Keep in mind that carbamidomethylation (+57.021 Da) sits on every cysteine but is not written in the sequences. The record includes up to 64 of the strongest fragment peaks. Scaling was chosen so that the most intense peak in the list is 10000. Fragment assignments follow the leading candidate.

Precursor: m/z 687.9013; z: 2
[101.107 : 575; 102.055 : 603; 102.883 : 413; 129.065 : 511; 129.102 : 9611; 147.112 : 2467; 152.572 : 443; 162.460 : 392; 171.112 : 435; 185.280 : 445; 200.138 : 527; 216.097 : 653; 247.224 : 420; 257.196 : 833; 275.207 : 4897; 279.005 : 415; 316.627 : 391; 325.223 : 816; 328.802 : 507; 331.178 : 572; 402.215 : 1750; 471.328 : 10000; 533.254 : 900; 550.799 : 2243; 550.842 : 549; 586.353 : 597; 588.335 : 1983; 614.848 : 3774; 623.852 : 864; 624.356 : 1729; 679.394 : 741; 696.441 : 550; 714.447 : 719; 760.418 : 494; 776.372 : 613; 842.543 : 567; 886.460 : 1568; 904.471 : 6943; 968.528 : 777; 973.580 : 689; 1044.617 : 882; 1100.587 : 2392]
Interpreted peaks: 101.107: a1 | 129.102: y1-18 | 147.112: y1 | 200.138: b2 | 257.196: y2-18 | 275.207: y2 | 325.223: int PVK | 331.178: b3 | 402.215: b4 | 471.328: y4 | 533.254: b5 | 550.799: b10^2+ | 586.353: y5 | 588.335: y10^2+ | 614.848: b11^2+ | 623.852: y11^2+ | 696.441: y6-18 | 714.447: y6 | 842.543: y7 | 886.460: b8-18 | 904.471: b8 | 973.580: y8 | 1044.617: y9 | 1100.587: b10
Candidates:
#1 KAMAMKKDPVKK: 99%
Formula: C60H111N17O15S2; Calculated monoisotopic mass: 1373.7887 Da; Error: -0.5 ppm; Intensity explained: 84%; Stretches of unproven order: P9-V10

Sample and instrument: Sample source (organism): Homo sapiens. Peptides were produced with trypsin as the protease. The peptide ions were fragmented by HCD.